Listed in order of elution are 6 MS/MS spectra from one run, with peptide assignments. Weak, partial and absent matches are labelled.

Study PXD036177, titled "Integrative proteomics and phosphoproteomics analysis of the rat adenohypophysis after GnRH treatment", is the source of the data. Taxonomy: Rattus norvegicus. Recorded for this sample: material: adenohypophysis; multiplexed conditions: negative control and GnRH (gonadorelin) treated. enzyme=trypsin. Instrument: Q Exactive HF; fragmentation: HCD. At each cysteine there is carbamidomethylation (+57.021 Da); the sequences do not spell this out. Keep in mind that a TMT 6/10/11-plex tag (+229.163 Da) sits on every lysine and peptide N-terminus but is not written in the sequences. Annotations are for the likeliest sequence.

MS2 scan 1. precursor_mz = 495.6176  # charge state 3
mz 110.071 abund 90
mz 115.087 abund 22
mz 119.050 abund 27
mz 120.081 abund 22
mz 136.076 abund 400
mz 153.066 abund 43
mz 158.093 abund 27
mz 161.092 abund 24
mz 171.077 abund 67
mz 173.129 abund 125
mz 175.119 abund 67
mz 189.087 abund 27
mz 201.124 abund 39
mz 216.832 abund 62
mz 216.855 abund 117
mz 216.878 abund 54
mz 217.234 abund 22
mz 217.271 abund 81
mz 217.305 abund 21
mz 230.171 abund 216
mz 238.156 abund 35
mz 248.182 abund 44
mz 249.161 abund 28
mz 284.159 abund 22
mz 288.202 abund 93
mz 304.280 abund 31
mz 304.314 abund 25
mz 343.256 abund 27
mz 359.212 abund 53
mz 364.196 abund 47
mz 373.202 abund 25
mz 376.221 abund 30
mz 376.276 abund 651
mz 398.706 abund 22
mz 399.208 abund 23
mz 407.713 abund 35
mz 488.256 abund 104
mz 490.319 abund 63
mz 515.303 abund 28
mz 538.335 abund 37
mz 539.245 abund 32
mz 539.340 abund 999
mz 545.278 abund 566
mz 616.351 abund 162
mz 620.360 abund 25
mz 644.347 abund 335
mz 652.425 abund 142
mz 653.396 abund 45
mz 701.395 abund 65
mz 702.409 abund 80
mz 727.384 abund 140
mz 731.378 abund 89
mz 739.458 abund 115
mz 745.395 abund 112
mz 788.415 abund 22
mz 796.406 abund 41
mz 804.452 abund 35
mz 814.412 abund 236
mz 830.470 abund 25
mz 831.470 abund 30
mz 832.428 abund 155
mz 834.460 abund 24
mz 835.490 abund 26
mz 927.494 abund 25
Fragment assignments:
- y1, 376.276
- y2, 539.340
- y3, 652.425
- y4, 739.458
- b1, 359.212
- b2, 488.256
- b3, 545.278
- b4, 644.347
- b5, 745.395
- b6, 832.428
- b5-H2O, 727.384
- b6-H2O, 814.412
- b7-H2O, 927.494
- a4, 616.351
- int. TS-CO, 161.092
- int. TS-H2O, 171.077
- int. VT-CO, 173.129
- int. TS, 189.087
- int. VT, 201.124
- immonium Y, 136.076
- whole tag, 230.171
Candidates:
1. EEGVTSLYK with an M+1 precursor (prob. 90%)
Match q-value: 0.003 | Neutral mass: 1483.831 Da (M+1 peak) | Order not fixed by the main ion series: none

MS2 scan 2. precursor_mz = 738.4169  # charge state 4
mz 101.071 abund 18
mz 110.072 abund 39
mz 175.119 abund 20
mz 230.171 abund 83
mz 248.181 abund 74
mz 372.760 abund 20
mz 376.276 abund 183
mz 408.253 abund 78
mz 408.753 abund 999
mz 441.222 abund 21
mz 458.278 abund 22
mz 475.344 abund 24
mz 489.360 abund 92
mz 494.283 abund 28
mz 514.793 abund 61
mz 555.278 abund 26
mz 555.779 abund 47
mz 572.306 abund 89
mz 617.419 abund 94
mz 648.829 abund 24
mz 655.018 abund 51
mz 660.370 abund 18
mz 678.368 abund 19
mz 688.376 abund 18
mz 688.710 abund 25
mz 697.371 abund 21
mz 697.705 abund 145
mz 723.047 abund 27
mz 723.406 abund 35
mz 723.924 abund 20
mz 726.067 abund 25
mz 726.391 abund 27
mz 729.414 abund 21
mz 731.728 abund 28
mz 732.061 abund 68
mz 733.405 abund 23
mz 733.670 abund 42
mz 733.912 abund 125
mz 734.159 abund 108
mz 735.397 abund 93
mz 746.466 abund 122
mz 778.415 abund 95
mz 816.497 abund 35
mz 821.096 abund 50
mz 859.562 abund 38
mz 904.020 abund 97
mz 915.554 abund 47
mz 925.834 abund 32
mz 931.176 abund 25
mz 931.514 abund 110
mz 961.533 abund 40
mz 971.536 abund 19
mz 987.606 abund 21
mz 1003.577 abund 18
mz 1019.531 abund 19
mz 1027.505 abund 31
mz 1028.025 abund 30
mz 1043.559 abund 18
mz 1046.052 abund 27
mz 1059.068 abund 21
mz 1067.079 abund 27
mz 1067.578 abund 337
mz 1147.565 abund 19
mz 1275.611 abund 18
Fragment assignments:
- y1, 376.276
- y2, 489.360
- y3, 617.419
- y4, 746.466
- y6, 987.606
- y11++, 904.020
- y12++, 961.533
- y14++, 1067.578
- b3, 816.497
- b3++, 408.753
- b5++, 514.793
- b6++, 572.306
- b11+++, 655.018
- b12++, 1046.052
- b12+++, 697.705
- b13+++, 735.397
- b14+++, 778.415
- b15+++, 821.096
- y9-NH3++, 688.376
- y14-NH3++, 1059.068
- p-H2O++++, 733.670
- p-NH3++++, 733.912
- immonium Q, 101.071
- whole tag, 230.171
- p-NH3++++ isotope, 734.159
Candidates:
1. KNDPDDGKEFEQIEQLK with an M+1 precursor (prob. 99%)
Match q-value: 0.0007 | Neutral mass: 2949.638 Da (M+1 peak) | Order not fixed by the main ion series: K1-D3, P4-D5, G7-E11

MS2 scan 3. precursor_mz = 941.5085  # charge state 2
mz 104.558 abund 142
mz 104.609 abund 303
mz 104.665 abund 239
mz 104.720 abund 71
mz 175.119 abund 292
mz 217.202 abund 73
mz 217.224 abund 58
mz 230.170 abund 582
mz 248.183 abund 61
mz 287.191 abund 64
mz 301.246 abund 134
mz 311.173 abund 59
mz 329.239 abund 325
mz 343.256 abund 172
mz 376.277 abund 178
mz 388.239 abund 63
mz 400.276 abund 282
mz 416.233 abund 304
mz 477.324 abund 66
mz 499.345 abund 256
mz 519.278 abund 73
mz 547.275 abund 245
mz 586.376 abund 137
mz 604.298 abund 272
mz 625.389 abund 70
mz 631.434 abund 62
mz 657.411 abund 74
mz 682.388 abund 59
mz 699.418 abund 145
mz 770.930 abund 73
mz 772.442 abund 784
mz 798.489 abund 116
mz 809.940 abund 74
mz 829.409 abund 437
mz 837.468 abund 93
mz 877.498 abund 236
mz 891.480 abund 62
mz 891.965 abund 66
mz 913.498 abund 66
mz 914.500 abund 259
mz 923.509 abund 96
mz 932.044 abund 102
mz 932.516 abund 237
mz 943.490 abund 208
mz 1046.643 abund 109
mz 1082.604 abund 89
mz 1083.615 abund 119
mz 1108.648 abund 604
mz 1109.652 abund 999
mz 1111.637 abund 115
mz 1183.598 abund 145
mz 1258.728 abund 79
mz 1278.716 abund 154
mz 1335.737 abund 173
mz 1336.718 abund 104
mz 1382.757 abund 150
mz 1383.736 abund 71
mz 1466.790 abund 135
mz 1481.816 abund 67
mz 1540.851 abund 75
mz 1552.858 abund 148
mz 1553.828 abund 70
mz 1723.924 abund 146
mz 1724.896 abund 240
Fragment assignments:
- y1, 175.119
- y7, 699.418
- y14, 1278.716
- y15, 1335.737
- y16, 1466.790
- b1, 287.191
- b2, 416.233
- b3, 547.275
- b4, 604.298
- b7, 829.409
- b11, 1183.598
- y7-NH3, 682.388
- a2, 388.239
- a3, 519.278
- whole tag, 230.170
Candidates:
1. GEMGPAGIP[Oxidation]GAP[Oxidation]GLLGAR (prob. 40%)
Neutral mass: 1881.002 Da

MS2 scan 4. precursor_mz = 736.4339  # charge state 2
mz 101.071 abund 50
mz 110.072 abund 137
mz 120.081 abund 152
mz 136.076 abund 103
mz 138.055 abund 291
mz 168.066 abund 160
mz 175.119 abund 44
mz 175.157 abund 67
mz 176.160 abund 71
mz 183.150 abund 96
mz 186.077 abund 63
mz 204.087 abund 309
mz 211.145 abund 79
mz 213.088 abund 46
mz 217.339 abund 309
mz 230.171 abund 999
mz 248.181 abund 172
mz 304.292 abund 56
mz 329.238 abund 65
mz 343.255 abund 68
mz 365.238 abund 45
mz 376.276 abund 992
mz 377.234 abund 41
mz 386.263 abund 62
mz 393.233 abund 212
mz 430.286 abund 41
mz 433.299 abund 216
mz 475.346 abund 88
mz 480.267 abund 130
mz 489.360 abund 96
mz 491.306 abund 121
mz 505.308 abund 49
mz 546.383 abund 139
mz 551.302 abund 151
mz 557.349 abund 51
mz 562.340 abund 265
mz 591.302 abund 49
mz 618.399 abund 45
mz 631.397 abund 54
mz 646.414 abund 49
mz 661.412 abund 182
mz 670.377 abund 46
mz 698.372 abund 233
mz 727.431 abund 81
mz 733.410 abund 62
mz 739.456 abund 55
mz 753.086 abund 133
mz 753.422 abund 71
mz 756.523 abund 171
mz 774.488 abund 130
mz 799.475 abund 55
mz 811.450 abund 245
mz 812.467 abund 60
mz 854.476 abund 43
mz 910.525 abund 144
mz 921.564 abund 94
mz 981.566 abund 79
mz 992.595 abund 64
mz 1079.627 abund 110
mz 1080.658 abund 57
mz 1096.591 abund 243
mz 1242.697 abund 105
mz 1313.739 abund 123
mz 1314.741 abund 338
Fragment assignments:
- y1, 376.276
- y2, 491.306
- y3, 562.340
- y4, 661.412
- y5, 774.488
- y6, 921.564
- y7, 992.595
- y8, 1079.627
- b1, 393.233
- b2, 480.267
- b3, 551.302
- b4, 698.372
- b5, 811.450
- b6, 910.525
- b7, 981.566
- b8, 1096.591
- a1, 365.238
- a4, 670.377
- p-H2O++, 727.431
- immonium F, 120.081
- immonium Y, 136.076
- whole tag, 230.171
Candidates:
1. YSAFLVADK (prob. 99%)
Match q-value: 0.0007 | Neutral mass: 1470.853 Da | Order not fixed by the main ion series: none

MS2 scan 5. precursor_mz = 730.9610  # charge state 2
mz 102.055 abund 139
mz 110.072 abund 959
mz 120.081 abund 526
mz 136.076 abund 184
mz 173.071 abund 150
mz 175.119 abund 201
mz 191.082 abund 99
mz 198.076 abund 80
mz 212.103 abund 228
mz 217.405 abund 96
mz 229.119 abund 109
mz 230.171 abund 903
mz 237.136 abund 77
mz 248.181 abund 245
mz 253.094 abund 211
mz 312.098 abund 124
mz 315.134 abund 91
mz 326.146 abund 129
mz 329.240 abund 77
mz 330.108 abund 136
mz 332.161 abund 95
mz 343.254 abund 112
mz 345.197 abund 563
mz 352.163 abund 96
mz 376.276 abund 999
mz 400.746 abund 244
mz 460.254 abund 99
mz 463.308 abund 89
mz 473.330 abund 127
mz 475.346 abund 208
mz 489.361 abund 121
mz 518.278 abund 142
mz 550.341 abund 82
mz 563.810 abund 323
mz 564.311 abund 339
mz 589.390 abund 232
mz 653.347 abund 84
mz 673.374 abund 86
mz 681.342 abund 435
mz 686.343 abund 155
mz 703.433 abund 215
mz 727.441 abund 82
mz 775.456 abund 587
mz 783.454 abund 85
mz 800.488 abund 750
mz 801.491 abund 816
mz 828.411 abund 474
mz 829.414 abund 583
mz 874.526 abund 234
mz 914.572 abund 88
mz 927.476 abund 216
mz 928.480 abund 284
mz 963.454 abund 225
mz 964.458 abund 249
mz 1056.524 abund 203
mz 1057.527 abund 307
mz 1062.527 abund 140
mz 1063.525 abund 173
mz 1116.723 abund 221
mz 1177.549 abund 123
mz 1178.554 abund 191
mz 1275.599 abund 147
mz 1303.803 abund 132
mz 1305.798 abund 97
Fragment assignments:
- y1, 376.276
- y2, 463.308
- y3, 550.341
- y9, 1116.723
- b1, 345.197
- whole tag, 230.171
Candidates:
1. N[Deamidated]AVIVALSSK (prob. 35%)
Neutral mass: 1459.907 Da

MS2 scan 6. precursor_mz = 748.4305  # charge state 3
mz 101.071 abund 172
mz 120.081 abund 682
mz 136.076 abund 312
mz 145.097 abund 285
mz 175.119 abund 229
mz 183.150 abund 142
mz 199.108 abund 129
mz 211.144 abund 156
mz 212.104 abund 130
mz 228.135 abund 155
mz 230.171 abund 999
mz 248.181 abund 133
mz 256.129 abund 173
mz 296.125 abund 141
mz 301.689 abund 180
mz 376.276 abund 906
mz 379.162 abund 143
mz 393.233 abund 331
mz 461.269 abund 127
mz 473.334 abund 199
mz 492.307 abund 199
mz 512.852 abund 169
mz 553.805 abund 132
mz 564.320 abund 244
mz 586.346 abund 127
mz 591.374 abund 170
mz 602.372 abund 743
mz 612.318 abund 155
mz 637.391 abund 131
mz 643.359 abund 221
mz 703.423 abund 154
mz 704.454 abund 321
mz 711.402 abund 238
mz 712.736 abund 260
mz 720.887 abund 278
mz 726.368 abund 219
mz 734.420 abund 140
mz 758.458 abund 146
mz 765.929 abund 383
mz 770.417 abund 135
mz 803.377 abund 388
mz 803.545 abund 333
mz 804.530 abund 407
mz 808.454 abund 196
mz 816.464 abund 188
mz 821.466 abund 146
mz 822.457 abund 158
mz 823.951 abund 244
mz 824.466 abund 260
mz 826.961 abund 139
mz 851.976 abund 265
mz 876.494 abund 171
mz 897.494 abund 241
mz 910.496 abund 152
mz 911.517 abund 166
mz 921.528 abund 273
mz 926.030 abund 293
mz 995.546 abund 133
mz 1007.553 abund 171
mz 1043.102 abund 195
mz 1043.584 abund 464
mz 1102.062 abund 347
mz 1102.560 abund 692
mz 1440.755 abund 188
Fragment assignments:
- y1, 376.276
- y3, 602.372
- y3++, 301.689
- y5, 758.458
- y11, 1440.755
- y11++, 720.887
- y12++, 770.417
- y13++, 826.961
- y14++, 876.494
- y15++, 926.030
- b1, 393.233
- b2, 492.307
- b3, 591.374
- b4, 704.454
- int. AGV, 228.135
- immonium Y, 136.076
- whole tag, 230.171
Candidates:
1. YVVLVPSELYAGVPEK and a sodium ion in place of a proton (+21.982 Da), position not fixed by the fragments (prob. 90%)
Neutral mass: 2242.270 Da